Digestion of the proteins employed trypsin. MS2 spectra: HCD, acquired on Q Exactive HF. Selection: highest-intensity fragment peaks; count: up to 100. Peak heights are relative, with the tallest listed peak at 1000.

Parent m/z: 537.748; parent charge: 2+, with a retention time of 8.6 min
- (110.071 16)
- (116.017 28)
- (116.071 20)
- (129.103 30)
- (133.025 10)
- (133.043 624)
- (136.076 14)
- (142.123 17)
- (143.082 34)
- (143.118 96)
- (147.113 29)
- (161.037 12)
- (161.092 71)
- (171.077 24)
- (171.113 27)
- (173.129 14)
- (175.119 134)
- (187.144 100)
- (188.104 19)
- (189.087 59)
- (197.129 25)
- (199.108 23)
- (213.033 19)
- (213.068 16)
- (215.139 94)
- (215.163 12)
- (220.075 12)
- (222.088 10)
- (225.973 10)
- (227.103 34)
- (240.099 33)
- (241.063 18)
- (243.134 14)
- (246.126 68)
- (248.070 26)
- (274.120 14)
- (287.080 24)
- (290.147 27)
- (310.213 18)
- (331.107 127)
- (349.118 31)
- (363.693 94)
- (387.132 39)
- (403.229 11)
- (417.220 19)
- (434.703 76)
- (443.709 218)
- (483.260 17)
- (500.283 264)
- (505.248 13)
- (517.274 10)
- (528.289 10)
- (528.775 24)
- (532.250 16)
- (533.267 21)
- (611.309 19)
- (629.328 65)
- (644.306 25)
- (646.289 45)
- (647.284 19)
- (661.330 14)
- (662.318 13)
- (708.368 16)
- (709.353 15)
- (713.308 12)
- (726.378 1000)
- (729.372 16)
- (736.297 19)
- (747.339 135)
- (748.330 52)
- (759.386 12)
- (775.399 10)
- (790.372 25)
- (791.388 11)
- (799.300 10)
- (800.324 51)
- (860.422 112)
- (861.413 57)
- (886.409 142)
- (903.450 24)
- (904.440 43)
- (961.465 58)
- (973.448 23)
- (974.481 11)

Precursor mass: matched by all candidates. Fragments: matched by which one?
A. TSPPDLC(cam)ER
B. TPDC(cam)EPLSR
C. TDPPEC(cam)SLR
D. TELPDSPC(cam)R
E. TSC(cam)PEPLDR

Result: E, TSC(cam)PEPLDR.

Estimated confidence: near certain, 99%
Peak identities:
133.04 imm C(cam)
161.09 a2+
171.08 b2-H2O+
175.12 y1+
189.09 b2+
199.11 int PE-CO
220.08 int SC(cam)-CO
227.10 int PE
248.07 int SC(cam)
290.15 y2+
331.11 b3-H2O+
349.12 b3+
363.69 y6++
387.13 int C(cam)PE
403.23 y3+
434.70 y7-H2O++
443.71 y7++
483.26 y4-NH3+
500.28 y4+
611.31 y5-H2O+
629.33 y5+
708.37 y6-H2O+
709.35 y6-NH3+
726.38 y6+
886.41 y7+
973.45 y8+